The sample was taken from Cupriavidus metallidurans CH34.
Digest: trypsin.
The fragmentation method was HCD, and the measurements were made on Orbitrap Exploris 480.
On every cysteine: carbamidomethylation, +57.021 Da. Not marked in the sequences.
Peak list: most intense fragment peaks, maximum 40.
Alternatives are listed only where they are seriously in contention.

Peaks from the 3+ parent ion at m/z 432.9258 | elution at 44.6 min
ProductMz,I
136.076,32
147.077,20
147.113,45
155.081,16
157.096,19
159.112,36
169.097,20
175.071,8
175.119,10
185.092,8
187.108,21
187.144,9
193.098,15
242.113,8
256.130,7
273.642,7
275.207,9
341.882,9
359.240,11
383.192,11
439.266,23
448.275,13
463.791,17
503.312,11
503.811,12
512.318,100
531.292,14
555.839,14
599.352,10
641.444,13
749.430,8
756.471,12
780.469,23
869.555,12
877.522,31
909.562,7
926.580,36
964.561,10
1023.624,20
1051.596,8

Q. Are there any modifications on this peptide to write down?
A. No modifications to list.

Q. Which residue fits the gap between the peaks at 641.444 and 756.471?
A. The residue mass of aspartate (D) is 115.027, which matches the gap of 115.027.

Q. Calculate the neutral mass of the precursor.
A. Neutral mass: 1295.756 Da; formula: (m/z − 1.00728) × 3.

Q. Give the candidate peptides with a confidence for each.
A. VSSPGLDRPLKK
Confidence: 99%

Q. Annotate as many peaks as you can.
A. 147.113 [y1]; 275.207 [y2]; 641.444 [y5]; 756.471 [y6]; 869.555 [y7]; 926.580 [y8]; 463.791 [y8++]; 1023.624 [y9]; 512.318 [y9++]; 341.882 [y9+++]; 555.839 [y10++]; 599.352 [y11++]; 187.108 [b2]; 503.312 [y9-H2O++]; 169.097 [b2-H2O]; 256.130 [b3-H2O]; 159.112 [a2]; 147.077 [internal SS-CO]; 155.081 [internal PG]; 157.096 [internal SP-CO]; 175.071 [internal SS]; 185.092 [internal SP]; 242.113 [internal SPG]; 383.192 [internal PGLD]; 503.811 [y9-H2O++ iso1]